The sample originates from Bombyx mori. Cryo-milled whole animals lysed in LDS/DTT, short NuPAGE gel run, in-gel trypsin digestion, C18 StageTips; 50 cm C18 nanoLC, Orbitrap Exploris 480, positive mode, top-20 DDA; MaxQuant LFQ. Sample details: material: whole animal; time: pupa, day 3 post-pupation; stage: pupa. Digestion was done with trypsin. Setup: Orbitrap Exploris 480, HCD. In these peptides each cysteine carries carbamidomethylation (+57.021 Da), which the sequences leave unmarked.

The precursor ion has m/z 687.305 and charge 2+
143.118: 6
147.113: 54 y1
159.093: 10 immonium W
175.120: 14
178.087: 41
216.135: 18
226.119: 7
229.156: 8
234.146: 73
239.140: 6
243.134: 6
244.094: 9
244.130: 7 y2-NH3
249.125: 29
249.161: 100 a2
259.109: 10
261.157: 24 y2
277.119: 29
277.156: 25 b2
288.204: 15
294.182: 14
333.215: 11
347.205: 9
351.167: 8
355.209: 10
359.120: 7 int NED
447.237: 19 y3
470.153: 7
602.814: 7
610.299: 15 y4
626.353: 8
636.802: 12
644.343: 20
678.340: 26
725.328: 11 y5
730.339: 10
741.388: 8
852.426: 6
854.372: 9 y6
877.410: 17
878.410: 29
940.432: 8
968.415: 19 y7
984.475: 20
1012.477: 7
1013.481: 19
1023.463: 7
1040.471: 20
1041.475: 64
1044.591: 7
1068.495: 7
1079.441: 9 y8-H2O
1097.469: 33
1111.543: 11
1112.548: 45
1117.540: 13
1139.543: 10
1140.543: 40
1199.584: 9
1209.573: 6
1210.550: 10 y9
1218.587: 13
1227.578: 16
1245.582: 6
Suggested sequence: YLENEDYWNK
Conf.: 99%
Runners-up: none found
Chemical formula: C63H84N14O21
Calculated mass: 1372.5935 Da
Bond coverage: 9 of 9
Order not fixed by the main ion series: none